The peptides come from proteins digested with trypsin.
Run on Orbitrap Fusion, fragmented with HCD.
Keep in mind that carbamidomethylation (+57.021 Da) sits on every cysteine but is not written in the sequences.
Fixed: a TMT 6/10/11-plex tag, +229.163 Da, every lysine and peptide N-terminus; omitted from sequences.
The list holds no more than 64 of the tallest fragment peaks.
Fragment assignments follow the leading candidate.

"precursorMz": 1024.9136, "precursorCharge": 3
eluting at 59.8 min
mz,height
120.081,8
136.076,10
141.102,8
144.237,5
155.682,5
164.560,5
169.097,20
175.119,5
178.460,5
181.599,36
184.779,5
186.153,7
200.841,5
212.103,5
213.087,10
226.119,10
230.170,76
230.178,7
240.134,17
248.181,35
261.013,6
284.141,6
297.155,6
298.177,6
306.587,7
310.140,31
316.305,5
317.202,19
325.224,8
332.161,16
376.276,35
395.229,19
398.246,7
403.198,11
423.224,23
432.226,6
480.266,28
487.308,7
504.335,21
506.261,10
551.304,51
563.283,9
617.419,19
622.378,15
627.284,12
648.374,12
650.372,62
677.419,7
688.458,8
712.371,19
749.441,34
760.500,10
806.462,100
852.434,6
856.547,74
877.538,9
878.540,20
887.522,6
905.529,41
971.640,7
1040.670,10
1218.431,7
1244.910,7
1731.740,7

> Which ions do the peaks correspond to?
{"y1 +K": 376.276, "y2 +Q": 504.335, "y3 +L": 617.419, "y4 +A": 688.458, "y6 +PA": 856.547, "y8 +AI": 1040.670, "b1 +S": 317.202, "b2 +Y": 480.266, "b3 +A": 551.304, "b4 +V": 650.372, "b5 +V": 749.441, "b6 +G": 806.462, "b7 +V": 905.529, "y2-NH3": 487.308, "b7-H2O": 887.522, "a4": 622.378, "a7": 877.538, "int. PA-CO": 141.102, "int. PA": 169.097, "int. PD": 213.087, "int. GPA": 226.119, "int. PAA": 240.134, "int. PPD": 310.140, "int. PAY": 332.161, "int. PAYA": 403.198, "int. PPDI": 423.224, "int. PPDIM[Oxidation]G": 627.284, "imm Y": 136.076, "cleaved tag": 230.170}

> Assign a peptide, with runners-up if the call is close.
SYAVVGVPPDIM[Oxidation]GIGPAYAIPAALQK
Conf.: confident

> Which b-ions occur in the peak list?
b1, b2, b3, b4, b5, b6 and b7.

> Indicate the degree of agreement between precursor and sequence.
Theory gives m/z 1024.9118; the error is then +1.8 ppm.

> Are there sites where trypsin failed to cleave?
It has none.

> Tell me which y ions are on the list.
y1, y2, y3, y4, y6 and y8.